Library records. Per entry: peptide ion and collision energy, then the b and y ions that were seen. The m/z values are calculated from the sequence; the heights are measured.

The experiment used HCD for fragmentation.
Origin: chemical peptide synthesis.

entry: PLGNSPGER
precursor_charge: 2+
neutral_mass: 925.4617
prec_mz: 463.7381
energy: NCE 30
                MZ Relative intensity                Ion
--------------------------------------------------------
           175.119                 12                 y1
           211.144                 20                 b2
           268.166                  5                 b3
           382.208                  4                 b4
           415.212                  1             y8(2+)
           458.236                 24                 y4
           469.241                  3                 b5
           545.268                 12                 y5
           659.311                  9                 y6
           716.332                100                 y7
           829.416                 41                 y8

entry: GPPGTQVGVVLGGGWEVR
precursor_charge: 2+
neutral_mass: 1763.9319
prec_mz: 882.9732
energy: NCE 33
                MZ Relative intensity                Ion
--------------------------------------------------------
           155.081                 38                 b2
           175.119                 10                 y1
           252.134                  8                 b3
           274.187                 15                 y2
           309.156                  9                 b4
           403.230                  3                 y3
           410.203                 10                 b5
           538.262                 11                 b6
           589.309                  2                 y4
           637.330                 18                 b7
           646.331                  3                 y5
           694.352                  4                 b8
           703.352                  7                 y6
           760.374                 36                 y7
           793.420                  7                 b9
           805.936                  7            y16(2+)
           854.462                 28            y17(2+)
           873.458                 36                 y8
           892.489                  5                b10
           972.526                 44                 y9
          1005.573                  3                b11
          1071.595                 15                y10
          1128.616                100                y11
          1227.684                 43                y12
          1355.743                 19                y13
          1456.791                  8                y14
          1513.812                 12                y15
          1610.865                 37                y16

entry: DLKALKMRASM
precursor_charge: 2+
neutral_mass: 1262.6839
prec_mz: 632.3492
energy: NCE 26
                MZ Relative intensity                Ion
--------------------------------------------------------
           150.058                  2                 y1
           229.118                  5                 b2
           237.090                  1                 y2
           357.213                  9                 b3
           428.250                 33                 b4
           454.246                  5             y8(2+)
           464.229                  8                 y4
           478.789                 10             b8(2+)
           514.308                 13             b9(2+)
           518.294                 87             y9(2+)
           541.334                 21                 b5
           557.824                 22            b10(2+)
           574.836                100            y10(2+)
           595.269                 30                 y5
           669.429                  6                 b6
           723.364                 41                 y6
           800.470                  3                 b7
           836.448                 40                 y7
           907.485                 65                 y8
          1035.580                  7                 y9